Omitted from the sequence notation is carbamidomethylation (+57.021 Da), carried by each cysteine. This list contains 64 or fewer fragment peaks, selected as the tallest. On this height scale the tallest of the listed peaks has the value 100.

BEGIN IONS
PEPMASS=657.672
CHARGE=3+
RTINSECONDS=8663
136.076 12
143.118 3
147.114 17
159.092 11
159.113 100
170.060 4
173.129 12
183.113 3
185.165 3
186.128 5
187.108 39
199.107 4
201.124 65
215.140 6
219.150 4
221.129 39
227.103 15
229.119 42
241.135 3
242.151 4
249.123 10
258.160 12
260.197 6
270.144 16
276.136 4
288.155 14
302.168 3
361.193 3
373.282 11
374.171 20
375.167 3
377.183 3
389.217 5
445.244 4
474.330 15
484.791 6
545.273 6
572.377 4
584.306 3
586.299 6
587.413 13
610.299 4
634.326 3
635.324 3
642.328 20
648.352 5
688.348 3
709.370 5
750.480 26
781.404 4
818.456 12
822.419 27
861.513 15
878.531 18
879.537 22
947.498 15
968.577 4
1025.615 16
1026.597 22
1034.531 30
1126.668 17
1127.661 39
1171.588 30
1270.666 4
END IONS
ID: DLVPEFVHSEGLSCLIR 99%
PTMs: only the fixed ones; Monoisotopic mass: 1969.9931 Da; Matched intensity: 29%; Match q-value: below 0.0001; From protein: FH1/FH2 domain-containing protein 1 (Fhod1, Q6P9Q4); Protein positions: 151-167; Protein's organism: Mus musculus; Precursor neutral mass: 1969.994 Da; Residues the ladder does not order: D1-L2, P4-E5, G11-L12, S13-R17
Assignments: 201.124 = a2; 229.119 = b2; 1034.531 = y9; 1171.588 = y10; 822.419 = y14++; 374.171 = int PEF; 947.498 = y8; 818.456 = y7; 586.299 = y10++; 648.352 = y5; 709.370 = y12++; 1270.666 = y11; 610.299 = int PEFVH

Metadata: Sample organism: Mus musculus. Conditions of this sample: material: inferior vena cava tissue; time: postoperative day 7. Digestion enzyme: trypsin. The mass spectrometer was Q Exactive HF.